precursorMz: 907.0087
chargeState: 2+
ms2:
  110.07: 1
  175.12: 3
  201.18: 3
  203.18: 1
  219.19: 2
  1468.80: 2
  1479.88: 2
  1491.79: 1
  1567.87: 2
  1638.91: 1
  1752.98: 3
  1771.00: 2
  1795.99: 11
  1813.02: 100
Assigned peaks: y1+ = 175.12; y10+ = 1479.88; b10+ = 1468.80; b11+ = 1567.87; b12+ = 1638.91; p+ = 1813.02
First choice: FGERAFK[iTRAQ8plex]AWAVAR, 0.90
Modified residues: an iTRAQ 8-plex tag on K7
Explained intensity: 82%
Backbone bonds with an ion: 4 of 12
Neutral mass: 1812.003 Da
Stretches of unproven order: F1-E3, R4-A10

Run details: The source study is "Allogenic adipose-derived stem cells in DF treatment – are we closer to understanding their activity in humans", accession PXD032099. The sample originates from Homo sapiens. Sample conditions: material: wound scraping; clinical group: neuropathic diabetic foot ulcer. The enzyme used for digestion was trypsin. The instrument in this experiment was Q Exactive. Processing: isotope clusters collapsed and converted to charge 1; other peaks left as measured.